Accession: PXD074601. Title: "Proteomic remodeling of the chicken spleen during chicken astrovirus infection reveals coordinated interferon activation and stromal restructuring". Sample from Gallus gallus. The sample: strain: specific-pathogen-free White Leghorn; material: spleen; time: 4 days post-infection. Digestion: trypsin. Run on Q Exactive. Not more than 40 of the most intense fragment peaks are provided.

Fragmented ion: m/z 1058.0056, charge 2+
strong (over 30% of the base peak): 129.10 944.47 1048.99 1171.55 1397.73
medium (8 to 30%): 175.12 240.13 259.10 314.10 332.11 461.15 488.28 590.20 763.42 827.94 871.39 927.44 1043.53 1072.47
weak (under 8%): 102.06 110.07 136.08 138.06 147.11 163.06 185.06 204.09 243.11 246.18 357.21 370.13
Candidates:
* DSEEEKPKEVPTEENQVK (0.99)
Elemental formula: C88H143N23O37
Precursor error: -2.3 ppm
Bonds covered: 10 of 17
Protein: Isoform Brain l-cad of Caldesmon (CALD1, P12957-2)
Protein positions: 176-193
Organism: Gallus gallus
Observed mass: 2113.997 Da
Stretches of unproven order: D1-E3, P7-E9, P11-E14
Annotation: 102.06 immonium E, 129.10 y1-H2O, 147.11 y1, 185.06 b2-H2O, 243.11 int(NQ), 246.18 y2, 314.10 b3-H2O, 332.11 b3, 357.21 y3-NH3, 461.15 b4, 488.28 y4, 590.20 b5, 763.42 y13(2+), 827.94 y14(2+), 871.39 b15(2+), 927.44 y8-NH3, 944.47 y8, 1043.53 y9, 1048.99 precursor-H2O(2+), 1072.47 b9, 1171.55 b10, 1397.73 y12